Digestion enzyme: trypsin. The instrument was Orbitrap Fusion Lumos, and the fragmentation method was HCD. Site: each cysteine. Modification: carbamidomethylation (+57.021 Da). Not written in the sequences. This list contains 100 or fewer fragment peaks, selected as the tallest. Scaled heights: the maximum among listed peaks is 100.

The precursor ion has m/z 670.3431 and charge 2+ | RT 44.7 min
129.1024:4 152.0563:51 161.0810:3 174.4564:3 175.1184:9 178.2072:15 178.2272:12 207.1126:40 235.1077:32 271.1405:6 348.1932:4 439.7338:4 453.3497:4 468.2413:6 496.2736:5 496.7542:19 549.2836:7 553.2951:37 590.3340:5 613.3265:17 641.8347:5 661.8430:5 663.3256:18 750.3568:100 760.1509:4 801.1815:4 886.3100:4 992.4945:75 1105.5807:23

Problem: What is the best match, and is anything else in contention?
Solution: SFIK[GG]SNCTLR, almost certain, 99%

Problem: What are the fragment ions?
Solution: 750.36 [y6]; 992.49 [y7]; 207.11 [a2]; 553.30 [y8²⁺]; 235.11 [b2]; 1105.58 [y8]; 496.75 [y7²⁺]; 663.33 [y5]; 175.12 [y1]; 549.28 [y4]; 590.33 [b4]; 348.19 [b3]

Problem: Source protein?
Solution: E3 ubiquitin-protein ligase RNF213 (RNF213, Q63HN8), residues 1730 to 1739.